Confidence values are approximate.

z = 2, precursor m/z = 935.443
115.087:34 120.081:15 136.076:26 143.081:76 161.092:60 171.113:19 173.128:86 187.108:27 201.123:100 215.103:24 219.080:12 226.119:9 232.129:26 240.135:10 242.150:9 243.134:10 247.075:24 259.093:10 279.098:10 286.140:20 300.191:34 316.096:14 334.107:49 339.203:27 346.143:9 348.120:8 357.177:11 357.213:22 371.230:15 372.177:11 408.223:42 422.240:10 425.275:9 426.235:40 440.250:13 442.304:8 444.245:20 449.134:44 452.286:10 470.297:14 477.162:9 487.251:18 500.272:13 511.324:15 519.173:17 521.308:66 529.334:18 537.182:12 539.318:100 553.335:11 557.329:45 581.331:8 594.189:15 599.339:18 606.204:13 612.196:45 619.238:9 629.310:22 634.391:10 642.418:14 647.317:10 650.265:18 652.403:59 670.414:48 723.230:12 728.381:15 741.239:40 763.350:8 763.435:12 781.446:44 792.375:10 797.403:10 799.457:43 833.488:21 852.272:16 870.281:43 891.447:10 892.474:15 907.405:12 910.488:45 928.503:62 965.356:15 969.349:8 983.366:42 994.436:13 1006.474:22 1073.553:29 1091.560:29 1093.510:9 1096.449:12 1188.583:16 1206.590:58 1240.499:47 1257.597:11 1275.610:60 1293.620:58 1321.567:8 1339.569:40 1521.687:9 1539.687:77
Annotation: 161.092 -> y2 | 232.129 -> y3 | 201.123 -> b2 | 300.191 -> b3 | 357.213 -> b4 | 444.245 -> b5 | 557.329 -> b6 | 670.414 -> b7 | 799.457 -> b8 | 928.503 -> b9 | 1091.560 -> b10 | 1206.590 -> b11 | 1293.620 -> b12 | 1539.687 -> b14 | 143.081 -> y2-18 | 339.203 -> b4-18 | 426.235 -> b5-18 | 539.318 -> b6-18 | 652.403 -> b7-18 | 781.446 -> b8-18 | 910.488 -> b9-18 | 1073.553 -> b10-18 | 1188.583 -> b11-18 | 1275.610 -> b12-18 | 1521.687 -> b14-18 | 173.128 -> a2 | 529.334 -> a6 | 642.418 -> a7 | 171.113 -> internal VA | 187.108 -> internal DV-28 | 215.103 -> internal DV | 219.080 -> internal SM | 242.150 -> internal VAA | 243.134 -> internal LE | 247.075 -> internal MD | 259.093 -> internal EE | 279.098 -> internal YD | 286.140 -> internal DVA | 316.096 -> internal DSM-18 | 334.107 -> internal DSM | 346.143 -> internal MDV | 357.177 -> internal DVAA | 371.230 -> internal GSLL | 372.177 -> internal LEE | 449.134 -> internal DSMD | 537.182 -> internal EEYD | 136.076 -> imm Y
Sequences that fit: {"SIVGSLLEEYDSMDVAAA": "99%"}
Mods: none
Intensity explained: 64%
Bond coverage: 14 of 17
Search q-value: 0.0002
Residues whose order the peaks leave open: S1-I2, M13-D14

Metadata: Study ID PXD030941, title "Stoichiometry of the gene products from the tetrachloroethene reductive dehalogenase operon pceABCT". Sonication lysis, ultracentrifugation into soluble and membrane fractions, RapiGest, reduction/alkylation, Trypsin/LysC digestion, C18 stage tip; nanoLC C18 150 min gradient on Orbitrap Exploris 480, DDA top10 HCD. The enzyme used for digestion was trypsin. Instrument | Orbitrap Exploris 480.